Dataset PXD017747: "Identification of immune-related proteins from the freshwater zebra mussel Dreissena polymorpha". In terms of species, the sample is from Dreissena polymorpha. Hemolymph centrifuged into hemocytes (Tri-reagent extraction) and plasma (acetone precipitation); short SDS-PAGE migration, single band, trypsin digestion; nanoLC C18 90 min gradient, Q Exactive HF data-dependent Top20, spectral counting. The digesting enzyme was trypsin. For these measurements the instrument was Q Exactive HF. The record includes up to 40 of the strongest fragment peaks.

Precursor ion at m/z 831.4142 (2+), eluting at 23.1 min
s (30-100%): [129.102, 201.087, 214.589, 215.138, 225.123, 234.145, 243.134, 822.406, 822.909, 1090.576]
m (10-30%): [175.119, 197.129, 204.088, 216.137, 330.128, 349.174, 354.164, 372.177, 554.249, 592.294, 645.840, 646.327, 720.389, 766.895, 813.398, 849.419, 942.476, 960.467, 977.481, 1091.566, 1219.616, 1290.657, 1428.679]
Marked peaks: 234.145 [y2]; 215.138 [a2]; 822.909 [prec-17(2+)]; 243.134 [b2]; 822.406 [prec-18(2+)]; 1090.576 [y9]; 129.102 [y1-18]; 225.123 [b2-18]; 201.087 [internal-EA]; 813.398 [b7]; 1219.616 [y10]; 720.389 [y6]; 372.177 [b3]; 354.164 [b3-18]; 592.294 [y5]; 977.481 [y8]; 1428.679 [b12]; 216.137 [y2-18]; 1290.657 [y11]; 349.174 [y3]; 330.128 [internal-EAE]; 960.467 [y8-17]; 766.895 [y13(2+)]; 554.249 [b5-18]
Interpretation: ELEAELQEKKDDSK - 99%
Chemical formula: C69H116N18O29
Theoretical neutral mass: 1660.8156 Da
Precursor error: -1.0 ppm
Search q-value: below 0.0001
Protein's organism: Dreissena polymorpha
Observed mass: 1660.814 Da